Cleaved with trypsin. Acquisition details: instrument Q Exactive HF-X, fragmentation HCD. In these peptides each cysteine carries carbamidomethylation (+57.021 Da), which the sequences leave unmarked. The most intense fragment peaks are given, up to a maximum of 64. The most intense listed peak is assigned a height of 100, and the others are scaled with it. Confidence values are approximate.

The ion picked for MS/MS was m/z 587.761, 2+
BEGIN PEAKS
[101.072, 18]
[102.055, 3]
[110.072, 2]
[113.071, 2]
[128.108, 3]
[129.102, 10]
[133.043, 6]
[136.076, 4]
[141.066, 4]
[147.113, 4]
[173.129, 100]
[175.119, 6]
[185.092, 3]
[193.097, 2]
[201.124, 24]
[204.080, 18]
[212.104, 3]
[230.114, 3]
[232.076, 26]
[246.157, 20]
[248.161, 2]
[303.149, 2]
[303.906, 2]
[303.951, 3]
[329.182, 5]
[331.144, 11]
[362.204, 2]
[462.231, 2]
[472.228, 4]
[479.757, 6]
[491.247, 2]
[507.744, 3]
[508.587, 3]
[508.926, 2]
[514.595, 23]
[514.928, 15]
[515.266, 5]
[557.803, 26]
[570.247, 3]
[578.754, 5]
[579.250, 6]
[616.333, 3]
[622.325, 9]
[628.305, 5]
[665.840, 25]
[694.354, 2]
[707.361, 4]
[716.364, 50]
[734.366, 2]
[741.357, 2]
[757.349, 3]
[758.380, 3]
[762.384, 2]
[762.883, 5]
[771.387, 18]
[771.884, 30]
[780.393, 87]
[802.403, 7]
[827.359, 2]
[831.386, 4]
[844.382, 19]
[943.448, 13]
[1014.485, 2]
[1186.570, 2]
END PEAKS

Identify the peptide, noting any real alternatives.
CAVSEHENTK
Conf.: very strong
Close rivals: none

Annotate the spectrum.
- b2, 232.076
- y7, 844.382
- a2, 204.080
- y8, 943.448
- b3, 331.144
- y1-H2O, 129.102
- a1, 133.043
- precursor-NH3^2, 579.250
- y5, 628.305
- precursor-H2O^2, 578.754
- y1, 147.113
- y8^2, 472.228
- y6, 757.349
- y9^2, 507.744
- immonium E, 102.055
- immonium H, 110.072
- y4, 491.247
- a3, 303.149
- y9, 1014.485
- y2, 248.161
- y3, 362.204
- y7-NH3, 827.359

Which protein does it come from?
Serotransferrin (Tf, Q921I1), residues 28 to 37 (shared; other genes: 1).

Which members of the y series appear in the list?
y1, y2, y3, y4, y5, y6, y7, y8 and y9.

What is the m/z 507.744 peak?
Ion y9^2 is the peak at m/z 507.744: the last 9 residues (AVSEHENTK), charge 2+.